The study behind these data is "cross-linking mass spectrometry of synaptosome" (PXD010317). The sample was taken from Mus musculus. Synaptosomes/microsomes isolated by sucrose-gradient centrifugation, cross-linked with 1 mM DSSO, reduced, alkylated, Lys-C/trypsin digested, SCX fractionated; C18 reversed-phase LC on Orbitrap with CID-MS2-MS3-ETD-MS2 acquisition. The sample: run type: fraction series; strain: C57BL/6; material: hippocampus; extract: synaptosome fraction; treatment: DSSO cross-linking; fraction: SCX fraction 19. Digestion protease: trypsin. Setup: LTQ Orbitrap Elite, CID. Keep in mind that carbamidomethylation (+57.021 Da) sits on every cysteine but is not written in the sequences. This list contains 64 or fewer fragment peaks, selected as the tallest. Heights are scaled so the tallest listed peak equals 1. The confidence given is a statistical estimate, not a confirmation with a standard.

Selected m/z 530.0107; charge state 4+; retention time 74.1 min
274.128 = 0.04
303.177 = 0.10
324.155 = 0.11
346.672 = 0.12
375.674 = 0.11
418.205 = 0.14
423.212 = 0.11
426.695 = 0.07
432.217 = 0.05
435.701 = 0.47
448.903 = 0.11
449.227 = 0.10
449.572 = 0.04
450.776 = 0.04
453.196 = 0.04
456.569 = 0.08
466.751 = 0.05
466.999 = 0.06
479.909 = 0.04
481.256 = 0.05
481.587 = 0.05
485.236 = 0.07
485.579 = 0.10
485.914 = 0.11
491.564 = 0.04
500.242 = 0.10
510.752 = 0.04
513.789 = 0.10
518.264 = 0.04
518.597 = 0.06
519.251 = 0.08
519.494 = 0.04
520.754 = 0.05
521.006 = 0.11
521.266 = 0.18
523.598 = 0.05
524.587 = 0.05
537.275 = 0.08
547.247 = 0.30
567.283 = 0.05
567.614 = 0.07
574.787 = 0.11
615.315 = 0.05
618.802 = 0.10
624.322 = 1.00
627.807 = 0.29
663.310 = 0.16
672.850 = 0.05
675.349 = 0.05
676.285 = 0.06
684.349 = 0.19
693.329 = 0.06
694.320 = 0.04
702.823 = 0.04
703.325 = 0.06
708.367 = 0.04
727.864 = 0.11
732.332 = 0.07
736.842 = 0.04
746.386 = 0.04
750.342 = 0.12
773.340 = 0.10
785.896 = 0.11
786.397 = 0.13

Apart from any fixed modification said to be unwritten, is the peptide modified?
Yes, deamidation on N15.

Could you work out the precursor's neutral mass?
2116.014 Da = 4 × (m/z − 1.00728).

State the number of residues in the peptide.
Length: 17 residues.

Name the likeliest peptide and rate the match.
RLDDYSLERVPPEEN(deam)QR
Probability: 85%
Alternatives: RLDDYSLERVPPEENQ(deam)R (prob. 10%)

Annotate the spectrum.
| m/z | ion |
|---|---|
| 303.177 | y2 |
| 418.205 | y3 |
| 547.247 | y4 |
| 274.128 | y4^2+ |
| 676.285 | y5 |
| 773.340 | y6 |
| 435.701 | y7^2+ |
| 485.236 | y8^2+ |
| 627.807 | y10^2+ |
| 684.349 | y11^2+ |
| 456.569 | y11^3+ |
| 727.864 | y12^2+ |
| 485.579 | y12^3+ |
| 500.242 | b4 |
| 663.310 | b5 |
| 750.342 | b6 |
| 375.674 | b6^2+ |
| 432.217 | b7^2+ |
| 574.787 | b9^2+ |
| 624.322 | b10^2+ |
| 672.850 | b11^2+ |
| 448.903 | b11^3+ |
| 481.256 | b12^3+ |
| 785.896 | b13^2+ |
| 567.283 | b14^3+ |
| 426.695 | y7-18^2+ |
| 618.802 | y10-18^2+ |
| 675.349 | y11-18^2+ |
| 732.332 | b6-18 |
| 423.212 | b7-18^2+ |
| 615.315 | b10-18^2+ |
| 324.155 | int(PPE) |
| 453.196 | int(PPEE) |
| 481.587 | b12^3+ M+1 |
| 485.914 | y12^3+ M+1 |
| 567.614 | b14^3+ M+1 |
| 786.397 | b13^2+ M+1 |

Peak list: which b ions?
b4, b5, b6, b7, b9, b10, b11, b12, b13 and b14.

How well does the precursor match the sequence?
From the calculated m/z, 530.0119, an error of -2.3 ppm follows.

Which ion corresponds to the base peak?
m/z 624.322 is due to b10^2+, that is, the first 10 residues (RLDDYSLERV), charge 2+.